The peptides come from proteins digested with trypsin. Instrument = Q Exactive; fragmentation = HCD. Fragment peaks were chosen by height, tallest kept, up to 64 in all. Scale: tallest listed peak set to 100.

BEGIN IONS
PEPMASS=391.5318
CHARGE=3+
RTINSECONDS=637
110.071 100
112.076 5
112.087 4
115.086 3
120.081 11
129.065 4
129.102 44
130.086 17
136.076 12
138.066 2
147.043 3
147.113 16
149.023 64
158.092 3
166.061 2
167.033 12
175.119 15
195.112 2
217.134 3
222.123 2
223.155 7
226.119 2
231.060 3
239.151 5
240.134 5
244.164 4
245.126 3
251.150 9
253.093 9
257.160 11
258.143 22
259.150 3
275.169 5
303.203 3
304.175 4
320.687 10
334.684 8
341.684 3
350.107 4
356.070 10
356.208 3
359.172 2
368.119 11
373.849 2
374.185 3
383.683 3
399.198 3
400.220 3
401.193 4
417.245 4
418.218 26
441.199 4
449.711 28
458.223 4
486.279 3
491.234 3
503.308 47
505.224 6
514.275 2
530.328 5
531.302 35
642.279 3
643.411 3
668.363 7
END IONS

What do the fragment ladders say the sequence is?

Converting the precursor at m/z 391.5318 (3+) to neutral mass gives 1171.574 Da.

The y ions, taken from the C-terminus, build up from water plus a proton (19.018):
y1 147.113: +128.095 = K
y2 275.169: +128.056 = Q
y4 505.224: +230.055 = a mass that would fit D + D
y5 642.279: +137.055 = H
MH+ exceeds the last y ion by 530.30, corresponding to unidentified residues

From a start of one proton (1.007), the b ions read from the N-terminal end:
b2 304.175: +303.168 = perhaps F + R (order unknown)
b3 418.218: +114.043 = N
b4 531.302: +113.084 = L/I
b5 668.363: +137.061 = H

The steps fix [gap 303.168]NLH[gap 230.055]QK, where a mass stands for residues that they leave open. Mass does not tell L from I, so L stands for either.

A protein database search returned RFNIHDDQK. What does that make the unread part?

RF weighs 303.170, for the gap of 303.168.
DD weighs 230.054, for the gap of 230.055.
Calculated mass 1171.573 Da; observed 1171.574 Da.

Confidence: almost certain, 99%
Identified fragments: Imm-H (110.071) | Imm-R-NH3 (112.087) | Imm-F (120.081) | y1-H2O+ (129.102) | y1-NH3+ (130.086) | y1+ (147.113) | IH-CO internal (223.155) | DD internal (231.060) | IH internal (251.150) | HD internal (253.093) | y2-H2O+ (257.160) | y2-NH3+ (258.143) | y2+ (275.169) | b2+ (304.175) | b5++ (334.684) | HDD internal (368.119) | b6-NH3++ (383.683) | b3-NH3+ (401.193) | b3+ (418.218) | b7-NH3++ (441.199) | b7++ (449.711) | a4+ (503.308) | y4+ (505.224) | b4-NH3+ (514.275) | b4+ (531.302) | y5+ (642.279) | b5+ (668.363)